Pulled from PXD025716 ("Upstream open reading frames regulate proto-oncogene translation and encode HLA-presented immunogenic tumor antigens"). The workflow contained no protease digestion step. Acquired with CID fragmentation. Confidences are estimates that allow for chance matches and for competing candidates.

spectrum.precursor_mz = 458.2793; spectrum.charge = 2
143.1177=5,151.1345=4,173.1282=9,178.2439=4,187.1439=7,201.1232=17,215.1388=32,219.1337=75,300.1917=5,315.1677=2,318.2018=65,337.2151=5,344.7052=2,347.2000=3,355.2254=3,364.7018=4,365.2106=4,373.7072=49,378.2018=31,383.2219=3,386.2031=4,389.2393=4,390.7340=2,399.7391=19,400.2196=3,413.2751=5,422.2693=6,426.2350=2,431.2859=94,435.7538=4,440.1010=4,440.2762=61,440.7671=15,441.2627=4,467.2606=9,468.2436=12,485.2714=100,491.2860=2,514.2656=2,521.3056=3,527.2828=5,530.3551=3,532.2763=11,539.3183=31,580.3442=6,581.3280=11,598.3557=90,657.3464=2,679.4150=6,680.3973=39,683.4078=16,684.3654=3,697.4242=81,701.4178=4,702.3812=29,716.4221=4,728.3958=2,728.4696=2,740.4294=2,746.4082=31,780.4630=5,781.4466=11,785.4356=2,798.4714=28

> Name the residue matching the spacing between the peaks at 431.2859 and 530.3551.
The residue matching the gap of 99.0692 is valine (V), residue mass 99.0684.

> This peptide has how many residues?
The peptide is 9 residues long.

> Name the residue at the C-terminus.
V, valine.

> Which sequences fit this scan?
{"TLGNVLVTV": "99%"}

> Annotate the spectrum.
* 219.1337 = y2
* 318.2018 = y3
* 431.2859 = y4
* 530.3551 = y5
* 701.4178 = y7
* 215.1388 = b2
* 386.2031 = b4
* 485.2714 = b5
* 598.3557 = b6
* 697.4242 = b7
* 798.4714 = b8
* 201.1232 = y2-H2O
* 300.1917 = y3-H2O
* 413.2751 = y4-H2O
* 683.4078 = y7-H2O
* 467.2606 = b5-H2O
* 468.2436 = b5-NH3
* 580.3442 = b6-H2O
* 581.3280 = b6-NH3
* 679.4150 = b7-H2O
* 680.3973 = b7-NH3
* 780.4630 = b8-H2O
* 781.4466 = b8-NH3
* 187.1439 = a2
Another precursor seems to contribute: GLPGTLYPV [z=2] - y3 378.2018, b5 426.2350, y4 491.2860, b6 539.3183, b7 702.3812, y7 746.4082